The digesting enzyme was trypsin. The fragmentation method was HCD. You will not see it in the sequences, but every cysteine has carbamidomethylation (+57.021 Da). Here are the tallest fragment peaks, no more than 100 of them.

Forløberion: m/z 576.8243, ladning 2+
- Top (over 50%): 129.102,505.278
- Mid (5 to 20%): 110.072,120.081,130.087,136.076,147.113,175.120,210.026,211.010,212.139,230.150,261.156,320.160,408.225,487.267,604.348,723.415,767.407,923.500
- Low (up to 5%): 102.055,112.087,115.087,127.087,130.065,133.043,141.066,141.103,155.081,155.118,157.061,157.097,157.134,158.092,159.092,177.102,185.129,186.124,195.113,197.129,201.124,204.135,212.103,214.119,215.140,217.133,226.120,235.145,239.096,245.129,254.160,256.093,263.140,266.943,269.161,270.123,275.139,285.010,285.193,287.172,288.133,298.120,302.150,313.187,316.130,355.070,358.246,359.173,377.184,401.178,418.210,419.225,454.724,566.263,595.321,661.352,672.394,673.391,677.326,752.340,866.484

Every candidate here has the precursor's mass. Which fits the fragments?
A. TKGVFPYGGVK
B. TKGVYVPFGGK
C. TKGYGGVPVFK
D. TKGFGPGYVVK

The answer is TKGVYVPFGGK, option B. Ion types: b and y; matched: 6 for A, 11 for B, 5 for C and 5 for D.

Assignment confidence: 0.99
Annotation: y1-H2O 129.102; y5 505.278; y3 261.156; Y immonium 136.076; internal GVY 320.160; y9 923.500; b2 230.150; y4 408.225; y6 604.348; y7 767.407; y1 147.113; b2-H2O 212.139; F immonium 120.081; y1-NH3 130.087; internal PFG 302.150; internal PFGG 359.173; y2 204.135; y2-H2O 186.124; b3-H2O 269.161; internal KGV 285.193; b3 287.172; y8 866.484